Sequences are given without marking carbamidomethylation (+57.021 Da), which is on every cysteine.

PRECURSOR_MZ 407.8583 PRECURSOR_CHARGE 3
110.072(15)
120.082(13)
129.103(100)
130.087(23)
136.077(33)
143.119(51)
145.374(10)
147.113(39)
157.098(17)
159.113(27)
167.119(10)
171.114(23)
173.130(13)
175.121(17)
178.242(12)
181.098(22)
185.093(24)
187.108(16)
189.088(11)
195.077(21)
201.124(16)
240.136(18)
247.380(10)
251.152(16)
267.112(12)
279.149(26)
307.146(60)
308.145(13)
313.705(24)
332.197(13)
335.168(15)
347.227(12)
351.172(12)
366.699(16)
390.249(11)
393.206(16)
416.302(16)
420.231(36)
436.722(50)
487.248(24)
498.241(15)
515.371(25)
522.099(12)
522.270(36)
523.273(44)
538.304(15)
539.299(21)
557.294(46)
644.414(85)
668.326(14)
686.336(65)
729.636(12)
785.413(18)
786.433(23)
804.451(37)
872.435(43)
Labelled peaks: 147.11 is y1, 307.15 is y2, 420.23 is y3, 557.29 is y4, 279.15 is y4^2+, 686.34 is y5, 785.41 is y6, 393.21 is y6^2+, 872.44 is y7, 436.72 is y7^2+, 487.25 is y8^2+, 129.10 is y1-H2O, 130.09 is y1-NH3, 668.33 is y5-H2O, 185.09 is b2-CH4SO, 110.07 is immonium H
Potential peptides: {"M(ox)TTSVEHLCK": 0.99}
Molecular formula: C49H84N14O18S2; Calculated mass: 1220.5529 Da; Mass error: +0.1 ppm; Explained intensity: 42%; Backbone bonds with an ion: 8 of 9; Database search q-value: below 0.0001; Protein match: Casein kinase I isoform alpha (kin-19, P42168); Location: 240-249; Neutral mass: 1220.553 Da; Residues whose order the peaks leave open: M1-T2

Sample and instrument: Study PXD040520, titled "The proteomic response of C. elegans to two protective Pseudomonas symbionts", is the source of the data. The sample was taken from Caenorhabditis elegans. Conditions of this sample: material: whole body; genotype: wild type; treatment: Pseudomonas lurida MYb11; time: 12 h post L4 (young adult); medium: peptone-free medium plates. The proteins had been digested by trypsin. Instrument: Orbitrap Fusion Lumos; fragmentation: HCD.